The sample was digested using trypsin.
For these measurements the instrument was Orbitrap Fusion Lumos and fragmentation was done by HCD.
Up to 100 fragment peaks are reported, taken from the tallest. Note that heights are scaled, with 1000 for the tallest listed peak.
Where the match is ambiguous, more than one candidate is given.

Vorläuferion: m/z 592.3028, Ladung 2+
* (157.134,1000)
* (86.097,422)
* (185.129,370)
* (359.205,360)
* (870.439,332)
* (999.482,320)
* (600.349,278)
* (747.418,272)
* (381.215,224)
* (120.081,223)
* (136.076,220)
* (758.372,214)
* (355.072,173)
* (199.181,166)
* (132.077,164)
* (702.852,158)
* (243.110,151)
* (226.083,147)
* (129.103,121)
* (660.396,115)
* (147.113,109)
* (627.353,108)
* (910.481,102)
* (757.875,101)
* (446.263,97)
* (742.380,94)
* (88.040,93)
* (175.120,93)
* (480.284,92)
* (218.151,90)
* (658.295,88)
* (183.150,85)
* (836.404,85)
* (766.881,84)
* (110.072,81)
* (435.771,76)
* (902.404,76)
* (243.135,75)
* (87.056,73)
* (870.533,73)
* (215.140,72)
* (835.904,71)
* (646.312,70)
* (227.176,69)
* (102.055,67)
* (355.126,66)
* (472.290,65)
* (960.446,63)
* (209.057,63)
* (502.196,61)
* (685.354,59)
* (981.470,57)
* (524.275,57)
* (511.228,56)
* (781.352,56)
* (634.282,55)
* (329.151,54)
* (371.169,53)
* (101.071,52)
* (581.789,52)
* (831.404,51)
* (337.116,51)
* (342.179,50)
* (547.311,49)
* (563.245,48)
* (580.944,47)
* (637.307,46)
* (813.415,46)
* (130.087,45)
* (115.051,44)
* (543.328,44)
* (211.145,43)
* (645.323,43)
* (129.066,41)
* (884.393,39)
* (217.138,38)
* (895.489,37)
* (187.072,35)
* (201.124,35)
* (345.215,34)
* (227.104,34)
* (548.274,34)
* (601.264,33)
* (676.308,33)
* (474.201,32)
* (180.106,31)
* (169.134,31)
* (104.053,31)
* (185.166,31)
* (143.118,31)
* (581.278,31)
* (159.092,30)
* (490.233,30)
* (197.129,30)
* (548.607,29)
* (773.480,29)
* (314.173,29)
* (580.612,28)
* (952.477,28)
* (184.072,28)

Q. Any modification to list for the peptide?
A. The answer is no.

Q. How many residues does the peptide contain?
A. Length: 11 residues.

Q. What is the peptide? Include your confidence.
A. ALEGADFVYAK
ID confidence: 0.99

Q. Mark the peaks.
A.
86.097 imm(L/I)
88.040 imm(D)
102.055 imm(E)
120.081 imm(F)
129.103 y(1)-H2O
130.087 y(1)-NH3
136.076 imm(Y)
147.113 y(1)
157.134 a(2)
185.129 b(2)
201.124 y(2)-NH3
218.151 y(2)
314.173 b(3)
381.215 y(3)
480.284 y(4)
548.274 y(10)-NH3 2+
627.353 y(5)
742.380 y(6)
813.415 y(7)
870.439 y(8)
981.470 y(9)-H2O
999.482 y(9)
Probable second peptide in the scan: NQQLEDHYFGAIPSR, 3+, precursor 592.29. Ions: y(1) 175.120, b(2) 243.110, y(3) 359.205, b(3) 371.169, y(4) 472.290, y(5) 543.328, y(6) 600.349, y(7) 747.418, y(8) 910.481